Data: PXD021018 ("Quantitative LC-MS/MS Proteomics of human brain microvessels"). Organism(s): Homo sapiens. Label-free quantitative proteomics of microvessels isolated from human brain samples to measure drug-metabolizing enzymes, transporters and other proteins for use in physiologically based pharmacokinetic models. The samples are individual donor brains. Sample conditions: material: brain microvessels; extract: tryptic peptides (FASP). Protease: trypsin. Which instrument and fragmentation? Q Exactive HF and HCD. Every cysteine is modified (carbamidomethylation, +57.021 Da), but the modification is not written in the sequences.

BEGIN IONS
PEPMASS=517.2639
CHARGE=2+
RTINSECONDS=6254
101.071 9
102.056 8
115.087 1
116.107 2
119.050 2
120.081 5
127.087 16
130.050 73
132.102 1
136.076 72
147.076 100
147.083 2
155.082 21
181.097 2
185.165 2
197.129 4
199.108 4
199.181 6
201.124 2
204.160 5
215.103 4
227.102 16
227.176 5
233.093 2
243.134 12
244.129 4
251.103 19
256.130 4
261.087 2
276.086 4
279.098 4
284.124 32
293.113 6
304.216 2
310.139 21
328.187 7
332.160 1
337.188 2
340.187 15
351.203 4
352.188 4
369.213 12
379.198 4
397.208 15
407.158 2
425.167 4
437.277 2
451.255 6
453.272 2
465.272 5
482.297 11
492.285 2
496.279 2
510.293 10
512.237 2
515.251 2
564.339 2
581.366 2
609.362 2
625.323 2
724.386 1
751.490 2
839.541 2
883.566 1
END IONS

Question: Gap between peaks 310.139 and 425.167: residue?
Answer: Taking the difference yields 115.028, in agreement with aspartate (D), residue mass 115.027.

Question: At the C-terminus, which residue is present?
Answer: The residue is glutamine (Q).

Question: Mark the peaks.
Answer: 147.076 (y1 +Q) | 310.139 (y2 +Y) | 425.167 (y3 +D) | 155.082 (b2 +GP) | 284.124 (b3 +E) | 397.208 (b4 +L) | 510.293 (b5 +L) | 609.362 (b6 +V) | 724.386 (b7 +D) | 130.050 (y1-NH3) | 293.113 (y2-NH3) | 407.158 (y3-H2O) | 379.198 (b4-H2O) | 492.285 (b5-H2O) | 127.087 (a2) | 256.130 (a3) | 369.213 (a4) | 482.297 (a5) | 581.366 (a6) | 199.108 (internal PE-CO) | 199.181 (internal LL-CO) | 215.103 (internal VD) | 227.102 (internal PE) | 227.176 (internal LL) | 243.134 (internal EL) | 251.103 (internal DY-CO) | 279.098 (internal DY) | 328.187 (internal LVD) | 340.187 (internal PEL) | 453.272 (internal PELL) | 101.071 (imm. Q) | 102.056 (imm. E) | 136.076 (imm. Y)

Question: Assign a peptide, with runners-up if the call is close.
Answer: GPELLVDYQ
Certainty: 0.99

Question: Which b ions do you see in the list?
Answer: b2, b3, b4, b5, b6 and b7.

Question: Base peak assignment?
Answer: m/z 147.076 corresponds to y1, i.e. the last residue (Q), charge 1+.

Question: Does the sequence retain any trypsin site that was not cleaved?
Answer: None present.